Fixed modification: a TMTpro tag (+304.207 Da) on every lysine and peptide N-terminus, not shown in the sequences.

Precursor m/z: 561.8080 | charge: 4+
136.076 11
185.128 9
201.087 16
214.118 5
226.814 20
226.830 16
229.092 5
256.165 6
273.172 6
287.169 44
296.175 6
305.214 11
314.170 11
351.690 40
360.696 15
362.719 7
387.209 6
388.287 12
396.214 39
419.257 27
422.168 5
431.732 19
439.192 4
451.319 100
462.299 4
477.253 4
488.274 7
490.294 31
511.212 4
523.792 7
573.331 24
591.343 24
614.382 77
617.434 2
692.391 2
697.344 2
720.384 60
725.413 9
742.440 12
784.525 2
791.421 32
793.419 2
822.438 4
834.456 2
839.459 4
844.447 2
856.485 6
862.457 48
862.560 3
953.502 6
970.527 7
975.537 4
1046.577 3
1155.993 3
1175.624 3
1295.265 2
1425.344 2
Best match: NATEAALAEVNNQYK
Confidence in the match: almost certain
Other candidates: n/a
PTMs: only the fixed ones
Elemental formula: C85[13C]14H160N22[15N]4O32
Error: -0.6 ppm
Matched intensity: 67%
Organism: Bdellovibrio bacteriovorus
Neutral mass: 2243.203 Da
Ion assignments: y1 451.319; y2 614.382; y3 742.440; y4 856.485; y5 970.527; b1 419.257; b2 490.294; b3 591.343; b4 720.384; b5 791.421; b6 862.457; b7 975.537; b8 1046.577; b9 1175.624; y3-NH3 725.413; y4-NH3 839.459; y5-NH3 953.502; y5-NH3^2 477.253; b3-H2O 573.331; b6-H2O 844.447; a2 462.299; a4 692.391; int(AL) 185.128; int(EA) 201.087; int(VN) 214.118; int(NN) 229.092; int(AAL) 256.165; int(LAE) 314.170; immonium Y 136.076; whole tag 305.214

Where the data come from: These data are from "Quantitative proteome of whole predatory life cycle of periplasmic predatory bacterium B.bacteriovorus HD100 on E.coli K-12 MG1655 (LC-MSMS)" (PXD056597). This sample is of Bdellovibrio bacteriovorus HD100 origin. The sample: strain: HD100 and K-12 MG1655; material: cell pellet; genotype: wild type; medium: Ca/HEPES buffer. The digest was prepared with trypsin. Run on Orbitrap Fusion Lumos.